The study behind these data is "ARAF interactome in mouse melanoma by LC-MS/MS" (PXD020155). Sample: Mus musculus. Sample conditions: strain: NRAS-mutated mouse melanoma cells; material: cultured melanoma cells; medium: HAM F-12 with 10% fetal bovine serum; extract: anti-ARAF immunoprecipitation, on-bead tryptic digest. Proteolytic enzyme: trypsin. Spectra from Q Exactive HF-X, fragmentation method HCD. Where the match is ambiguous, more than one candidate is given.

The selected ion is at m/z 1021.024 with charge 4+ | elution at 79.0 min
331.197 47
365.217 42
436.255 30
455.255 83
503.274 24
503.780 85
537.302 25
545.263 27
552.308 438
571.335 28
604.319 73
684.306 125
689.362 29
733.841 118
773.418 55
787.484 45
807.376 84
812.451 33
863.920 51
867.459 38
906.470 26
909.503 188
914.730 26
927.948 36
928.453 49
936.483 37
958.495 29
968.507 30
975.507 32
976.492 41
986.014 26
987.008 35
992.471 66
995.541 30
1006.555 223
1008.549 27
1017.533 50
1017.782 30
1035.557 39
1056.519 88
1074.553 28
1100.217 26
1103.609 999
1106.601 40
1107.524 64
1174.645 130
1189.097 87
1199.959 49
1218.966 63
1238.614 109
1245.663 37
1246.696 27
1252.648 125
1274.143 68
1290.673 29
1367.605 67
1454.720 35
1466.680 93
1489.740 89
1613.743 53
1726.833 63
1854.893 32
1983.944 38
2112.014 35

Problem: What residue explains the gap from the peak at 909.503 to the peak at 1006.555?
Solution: Gap 97.052: proline (P), residue mass 97.053.

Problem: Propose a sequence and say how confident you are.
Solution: RQAFTPSSTMMEVFLQEKPPAVATSTAAPPPPSSPLPSK
Confidence: 99%
Lower-ranked matches: none

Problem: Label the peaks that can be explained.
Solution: 331.197: y3; 365.217: PPAV internal; 436.255: PPAVA internal; 455.255: y9++; 503.274: b4; 503.780: y10++; 537.302: PPAVAT internal; 545.263: b10-H2O++; 552.308: y11++; 604.319: b5; 684.306: b12++; 733.841: b13++; 807.376: b14++; 812.451: y8; 863.920: b15++; 909.503: y9; 927.948: b16++; 928.453: b16++ isotope; 976.492: b9; 992.471: b17++; 1006.555: y10; 1056.519: b18++; 1103.609: y11; 1107.524: b10; 1174.645: y12; 1189.097: b21++; 1238.614: b22++; 1274.143: b23++; 1367.605: b12; 1466.680: b13; 1489.740: b28++; 1613.743: b14; 1726.833: b15; 1854.893: b16; 1983.944: b17; 2112.014: b18